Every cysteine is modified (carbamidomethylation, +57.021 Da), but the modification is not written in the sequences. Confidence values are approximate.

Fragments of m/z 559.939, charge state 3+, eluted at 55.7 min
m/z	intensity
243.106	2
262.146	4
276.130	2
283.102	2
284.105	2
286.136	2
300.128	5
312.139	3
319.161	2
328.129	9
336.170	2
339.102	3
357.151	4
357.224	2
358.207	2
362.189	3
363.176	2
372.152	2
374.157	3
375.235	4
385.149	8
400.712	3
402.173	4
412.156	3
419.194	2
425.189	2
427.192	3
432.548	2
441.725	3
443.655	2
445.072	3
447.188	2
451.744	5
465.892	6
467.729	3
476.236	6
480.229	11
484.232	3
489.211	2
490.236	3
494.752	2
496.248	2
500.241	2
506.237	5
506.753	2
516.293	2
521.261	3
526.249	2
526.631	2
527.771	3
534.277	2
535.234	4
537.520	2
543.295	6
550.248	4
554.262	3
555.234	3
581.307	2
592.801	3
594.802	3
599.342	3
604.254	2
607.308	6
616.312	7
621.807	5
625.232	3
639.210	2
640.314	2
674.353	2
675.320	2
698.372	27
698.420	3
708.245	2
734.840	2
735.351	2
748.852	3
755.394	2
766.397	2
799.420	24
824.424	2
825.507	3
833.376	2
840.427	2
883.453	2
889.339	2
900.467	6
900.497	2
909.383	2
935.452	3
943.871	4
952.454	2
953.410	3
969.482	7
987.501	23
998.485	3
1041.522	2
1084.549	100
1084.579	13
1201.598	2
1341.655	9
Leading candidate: FGNQFPSTTHWLSR
Conf.: confident
Calculated mass: 1676.8059 Da; Bond coverage: 7 of 13; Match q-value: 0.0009; Precursor neutral mass: 1676.795 Da; Order not fixed by the main ion series: F1-Q4, H10-W11, L12-R14
Interpreted peaks: 1084.549 y9; 698.372 y5; 799.420 y6; 987.501 y8; 1341.655 y11-18; 969.482 y8-18; 616.312 y10^2; 900.467 y7; 607.308 y10-18^2; 300.128 internal GNQ; 375.235 y3; 550.248 b10-18^2; 554.262 prec-17^3; 427.192 internal STTH; 358.207 y3-17; 357.224 y3-18; 243.106 internal NQ; 425.189 internal THW

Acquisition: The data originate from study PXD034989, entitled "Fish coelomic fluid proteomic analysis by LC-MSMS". The protein sample was treated with trypsin for digestion. Mass spectrometer: timsTOF Pro.